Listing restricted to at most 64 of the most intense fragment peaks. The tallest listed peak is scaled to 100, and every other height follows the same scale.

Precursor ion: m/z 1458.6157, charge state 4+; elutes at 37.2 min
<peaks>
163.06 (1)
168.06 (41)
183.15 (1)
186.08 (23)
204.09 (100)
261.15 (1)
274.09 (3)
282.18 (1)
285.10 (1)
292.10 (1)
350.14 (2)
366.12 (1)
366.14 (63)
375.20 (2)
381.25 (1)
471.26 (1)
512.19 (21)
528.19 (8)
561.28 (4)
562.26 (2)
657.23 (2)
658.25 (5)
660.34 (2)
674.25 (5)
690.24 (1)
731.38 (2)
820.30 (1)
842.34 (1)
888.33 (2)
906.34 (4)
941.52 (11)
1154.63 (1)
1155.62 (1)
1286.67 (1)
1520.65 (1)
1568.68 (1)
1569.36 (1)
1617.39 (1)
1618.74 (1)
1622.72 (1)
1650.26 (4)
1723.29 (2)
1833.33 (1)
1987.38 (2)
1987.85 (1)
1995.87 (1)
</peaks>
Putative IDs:
1) M[Oxidation]HYDQSQPPYYNVTAMNVPIAVWNGGK carrying about 2733 Da of N-glycan of unsettled composition, taking the precursor as the M+2 isotope peak [fairly confident]
What each peak is:
<peaks>
163.06 (1) unknown
168.06 (41) ox HexNAc-2H2O
183.15 (1) unknown
186.08 (23) ox HexNAc-H2O
204.09 (100) ox HexNAc
261.15 (1) y3
274.09 (3) ox NeuAc-H2O
282.18 (1) int PIA
285.10 (1) b2
292.10 (1) ox NeuAc
350.14 (2) unknown
366.12 (1) unknown
366.14 (63) ox HexHexNAc
375.20 (2) y4
381.25 (1) int VPIA
471.26 (1) y9(2+)
512.19 (21) ox HexHexNAcFuc
528.19 (8) ox Hex2HexNAc
561.28 (4) y5
562.26 (2) unknown
657.23 (2) ox HexHexNAcNeuAc
658.25 (5) unknown
660.34 (2) y6
674.25 (5) unknown
690.24 (1) unknown
731.38 (2) y7
820.30 (1) unknown
842.34 (1) b7-CH4SO
888.33 (2) b7-H2O
906.34 (4) b7
941.52 (11) y9
1154.63 (1) y11
1155.62 (1) y11 13C
1286.67 (1) unknown
1520.65 (1) unknown
1568.68 (1) unknown
1569.36 (1) unknown
1617.39 (1) unknown
1618.74 (1) unknown
1622.72 (1) unknown
1650.26 (4) Y1(2+)
1723.29 (2) Y1+Fuc(2+)
1833.33 (1) unknown
1987.38 (2) unknown
1987.85 (1) unknown
1995.87 (1) unknown
</peaks>

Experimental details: The proteins had been digested by trypsin. Fragmentation method: HCD.